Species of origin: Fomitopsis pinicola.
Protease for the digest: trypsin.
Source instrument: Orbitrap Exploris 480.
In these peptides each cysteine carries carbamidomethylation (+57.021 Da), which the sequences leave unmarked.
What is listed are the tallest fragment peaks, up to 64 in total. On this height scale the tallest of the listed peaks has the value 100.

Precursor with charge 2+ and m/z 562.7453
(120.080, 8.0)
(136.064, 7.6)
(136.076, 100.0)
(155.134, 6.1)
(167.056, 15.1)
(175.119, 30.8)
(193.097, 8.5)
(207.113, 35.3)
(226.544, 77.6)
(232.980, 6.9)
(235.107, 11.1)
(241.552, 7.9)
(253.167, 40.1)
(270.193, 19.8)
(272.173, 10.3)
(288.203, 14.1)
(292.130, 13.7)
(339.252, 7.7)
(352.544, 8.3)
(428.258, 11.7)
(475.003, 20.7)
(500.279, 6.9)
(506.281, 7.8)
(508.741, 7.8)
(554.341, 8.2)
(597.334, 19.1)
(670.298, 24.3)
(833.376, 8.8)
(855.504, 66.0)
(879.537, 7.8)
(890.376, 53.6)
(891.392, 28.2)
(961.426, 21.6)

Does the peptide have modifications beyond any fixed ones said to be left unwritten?
No modification to report.

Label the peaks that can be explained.
175.119 y1 +R
670.298 y5
833.376 y6 +Y
890.376 y7 +G
961.426 y8 +A
235.107 b2 +YA
292.130 b3 +G
207.113 a2
120.080 imm. F
136.076 imm. Y

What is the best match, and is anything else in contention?
YAGYSTCFR (prob. 0.99)

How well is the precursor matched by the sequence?
Theory gives m/z 562.7451; the error is then +0.3 ppm.

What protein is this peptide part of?
serine--tRNA ligase (DAEQUDRAFT_759986, A0A165LF00, Daedalea quercina), residues 267 to 275; number of other genes with the same peptide: 1.

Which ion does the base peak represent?
That's imm. Y at m/z 136.076, in other words the immonium ion of tyrosine.

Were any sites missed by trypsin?
There are none.